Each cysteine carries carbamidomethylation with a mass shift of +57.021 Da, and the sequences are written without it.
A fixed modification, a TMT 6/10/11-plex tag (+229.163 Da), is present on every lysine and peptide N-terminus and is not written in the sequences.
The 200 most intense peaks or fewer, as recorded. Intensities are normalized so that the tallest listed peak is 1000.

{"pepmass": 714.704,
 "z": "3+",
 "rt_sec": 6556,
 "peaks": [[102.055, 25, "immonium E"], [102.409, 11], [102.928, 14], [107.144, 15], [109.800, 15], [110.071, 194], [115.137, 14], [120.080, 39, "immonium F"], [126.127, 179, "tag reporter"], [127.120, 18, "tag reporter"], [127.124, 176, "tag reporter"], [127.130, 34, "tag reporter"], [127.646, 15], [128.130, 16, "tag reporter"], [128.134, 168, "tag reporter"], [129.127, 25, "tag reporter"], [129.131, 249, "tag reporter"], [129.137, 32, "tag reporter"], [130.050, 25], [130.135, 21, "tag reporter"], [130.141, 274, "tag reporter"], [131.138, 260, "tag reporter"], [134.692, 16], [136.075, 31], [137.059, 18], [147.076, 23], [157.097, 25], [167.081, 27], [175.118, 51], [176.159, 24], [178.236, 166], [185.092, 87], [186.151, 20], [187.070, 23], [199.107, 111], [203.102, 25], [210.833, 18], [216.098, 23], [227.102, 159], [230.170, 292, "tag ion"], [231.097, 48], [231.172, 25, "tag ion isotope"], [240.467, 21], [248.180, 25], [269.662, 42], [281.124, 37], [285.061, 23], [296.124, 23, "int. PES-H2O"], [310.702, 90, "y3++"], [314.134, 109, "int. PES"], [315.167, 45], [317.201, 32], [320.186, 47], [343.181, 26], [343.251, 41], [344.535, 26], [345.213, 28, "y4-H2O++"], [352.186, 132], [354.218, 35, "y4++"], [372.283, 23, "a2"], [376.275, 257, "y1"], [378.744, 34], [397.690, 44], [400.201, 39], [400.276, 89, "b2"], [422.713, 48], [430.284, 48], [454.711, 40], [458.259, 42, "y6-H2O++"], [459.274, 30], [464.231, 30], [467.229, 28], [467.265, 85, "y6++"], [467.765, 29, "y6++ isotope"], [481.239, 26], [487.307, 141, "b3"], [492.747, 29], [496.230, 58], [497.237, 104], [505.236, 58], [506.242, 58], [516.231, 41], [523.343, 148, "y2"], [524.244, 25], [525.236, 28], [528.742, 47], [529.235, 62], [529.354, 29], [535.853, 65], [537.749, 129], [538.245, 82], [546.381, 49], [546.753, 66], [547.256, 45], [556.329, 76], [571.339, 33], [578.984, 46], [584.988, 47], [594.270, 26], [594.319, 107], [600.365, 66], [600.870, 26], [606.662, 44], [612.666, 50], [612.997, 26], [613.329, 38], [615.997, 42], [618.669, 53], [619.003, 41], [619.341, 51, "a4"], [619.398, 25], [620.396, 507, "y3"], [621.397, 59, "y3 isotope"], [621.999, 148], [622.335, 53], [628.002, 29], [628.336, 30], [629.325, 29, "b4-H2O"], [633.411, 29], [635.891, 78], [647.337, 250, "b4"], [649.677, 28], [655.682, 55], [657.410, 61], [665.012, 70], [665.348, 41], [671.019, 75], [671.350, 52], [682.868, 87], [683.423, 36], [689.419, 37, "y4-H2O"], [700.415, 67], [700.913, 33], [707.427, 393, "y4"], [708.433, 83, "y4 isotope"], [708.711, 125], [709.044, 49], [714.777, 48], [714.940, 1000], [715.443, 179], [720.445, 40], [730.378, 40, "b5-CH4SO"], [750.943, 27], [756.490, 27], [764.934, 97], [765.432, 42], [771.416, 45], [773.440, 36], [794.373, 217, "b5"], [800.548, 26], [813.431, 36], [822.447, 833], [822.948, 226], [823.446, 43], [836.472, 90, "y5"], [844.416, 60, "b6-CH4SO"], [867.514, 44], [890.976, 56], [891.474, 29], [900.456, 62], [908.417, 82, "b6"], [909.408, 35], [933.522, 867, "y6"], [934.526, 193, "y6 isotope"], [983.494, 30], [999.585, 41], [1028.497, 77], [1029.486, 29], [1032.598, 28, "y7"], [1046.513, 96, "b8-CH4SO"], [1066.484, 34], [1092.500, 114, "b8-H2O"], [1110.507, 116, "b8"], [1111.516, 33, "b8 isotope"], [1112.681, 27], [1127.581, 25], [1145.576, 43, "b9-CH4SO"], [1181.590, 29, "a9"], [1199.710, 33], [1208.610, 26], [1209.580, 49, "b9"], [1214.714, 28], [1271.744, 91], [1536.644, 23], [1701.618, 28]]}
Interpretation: GISCM[Oxidation]NTTVPESPFK, probability 99%
Formula: C87[13C]8H154N20[15N]2O29S2 | Calculated monoisotopic mass: 2141.0903 Da | Share of listed intensity explained: 43% | Bond coverage: 12 of 14 | Taxon: Felis catus

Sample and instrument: Source species: Felis catus. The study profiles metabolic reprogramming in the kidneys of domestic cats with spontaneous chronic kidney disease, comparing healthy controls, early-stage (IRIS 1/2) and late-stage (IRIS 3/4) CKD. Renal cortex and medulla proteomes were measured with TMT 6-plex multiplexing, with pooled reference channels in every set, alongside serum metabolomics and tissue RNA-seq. The peptides come from proteins digested with trypsin. Analysis was carried out on Orbitrap Fusion Lumos.